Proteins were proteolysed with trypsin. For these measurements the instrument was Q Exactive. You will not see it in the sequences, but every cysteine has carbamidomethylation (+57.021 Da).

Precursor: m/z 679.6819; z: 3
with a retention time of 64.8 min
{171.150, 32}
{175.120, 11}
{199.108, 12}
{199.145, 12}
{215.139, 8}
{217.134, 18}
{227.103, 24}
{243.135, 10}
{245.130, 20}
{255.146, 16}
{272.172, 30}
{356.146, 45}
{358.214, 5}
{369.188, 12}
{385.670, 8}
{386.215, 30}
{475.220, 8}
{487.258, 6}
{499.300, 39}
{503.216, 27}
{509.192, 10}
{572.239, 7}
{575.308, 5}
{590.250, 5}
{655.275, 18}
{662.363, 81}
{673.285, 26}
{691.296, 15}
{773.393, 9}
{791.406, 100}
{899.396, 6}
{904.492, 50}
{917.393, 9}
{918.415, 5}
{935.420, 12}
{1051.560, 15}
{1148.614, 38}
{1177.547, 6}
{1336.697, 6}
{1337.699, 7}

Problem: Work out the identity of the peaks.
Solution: 171.150 a2, 175.120 y1, 199.108 internal TP, 199.145 b2, 215.139 internal IE-CO, 217.134 internal PF-CO, 227.103 internal PE, 243.135 internal IE, 245.130 internal PF, 255.146 y2-NH3, 272.172 y2, 356.146 internal PEE, 358.214 internal PFI, 369.188 y3-NH3, 386.215 y3, 487.258 internal PFIE, 499.300 y4, 503.216 internal PEEF, 590.250 internal PEEFS, 662.363 y5, 691.296 internal PEEFST, 773.393 y6-H2O, 791.406 y6, 904.492 y7, 1051.560 y8, 1148.614 y9, 1336.697 y11, 1337.699 y11+i

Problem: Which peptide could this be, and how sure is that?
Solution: VVPEEFSTPFIEYLNPR (secure)